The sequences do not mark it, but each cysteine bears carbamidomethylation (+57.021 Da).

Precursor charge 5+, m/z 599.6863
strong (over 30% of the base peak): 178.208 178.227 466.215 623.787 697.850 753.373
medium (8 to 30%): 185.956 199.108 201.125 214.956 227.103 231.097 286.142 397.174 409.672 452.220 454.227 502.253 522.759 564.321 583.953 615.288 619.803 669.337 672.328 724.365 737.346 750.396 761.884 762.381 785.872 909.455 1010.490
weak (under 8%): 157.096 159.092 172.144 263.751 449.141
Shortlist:
1) HHQGPM[Oxidation]NLLSDPEQGVEVTGQYEREK: high, 90%
Modified residues: oxidation on M6 | Calculated mass: 2993.3937 Da | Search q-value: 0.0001 | Precursor neutral mass: 2993.395 Da | Residues the ladder does not order: H1-N7, S10-D11, P12-E13, E17-V18, G20-Q21, Y22-K26
Peak assignments:
466.215: b8++
697.850: y12++
623.787: b11++
753.373: y13-NH3++
1010.490: y8
762.381: y13++ iso1
409.672: b7++
619.803: y10++
227.103: internal PE
909.455: y7
761.884: y13++
522.759: b9++
201.125: internal LS
724.365: y5
199.108: internal PE-CO
286.142: internal GVE
669.337: y11++
157.096: internal GV

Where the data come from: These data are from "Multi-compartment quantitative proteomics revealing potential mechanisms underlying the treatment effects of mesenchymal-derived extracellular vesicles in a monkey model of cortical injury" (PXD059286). The sample derives from Macaca mulatta. Sample conditions: material: depleted plasma; health: cortical injury of primary motor cortex; time: 14 days after injury (before second infusion). Digestion enzyme: trypsin. Run on Orbitrap Fusion Lumos, fragmented with HCD.